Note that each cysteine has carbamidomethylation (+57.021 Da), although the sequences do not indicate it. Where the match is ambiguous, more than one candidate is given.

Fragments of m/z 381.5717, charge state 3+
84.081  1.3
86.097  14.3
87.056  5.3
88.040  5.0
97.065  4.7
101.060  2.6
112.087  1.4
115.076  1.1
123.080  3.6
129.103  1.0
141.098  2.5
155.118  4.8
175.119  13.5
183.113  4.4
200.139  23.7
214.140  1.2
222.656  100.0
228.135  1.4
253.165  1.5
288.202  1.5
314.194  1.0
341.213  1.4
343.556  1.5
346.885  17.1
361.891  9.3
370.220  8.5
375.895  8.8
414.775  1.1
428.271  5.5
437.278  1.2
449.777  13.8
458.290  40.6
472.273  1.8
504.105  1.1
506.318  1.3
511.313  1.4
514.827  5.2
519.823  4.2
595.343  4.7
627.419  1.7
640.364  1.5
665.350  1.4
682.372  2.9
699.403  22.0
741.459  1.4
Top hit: NIAVSTLRIR
Match probability: 45%
Not ruled out: none
Peak identities:
y(3)²⁺: 222.656
y(8)²⁺: 458.290
a(2): 200.139
b(7): 699.403
imm L/I: 86.097
y(8)-NH3²⁺: 449.777
y(1): 175.119
parent-NH3³⁺: 375.895
a(1): 87.056
y(9)²⁺: 514.827
b(7)-NH3: 682.372
y(2): 288.202
y(9)³⁺: 343.556
imm R-NH3: 112.087
b(2): 228.135
y(9)-NH3²⁺: 506.318
y(3)-NH3²⁺: 214.140

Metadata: The sample was sourced from Xenopus laevis. Enzyme: trypsin. The mass spectrometer was Q Exactive.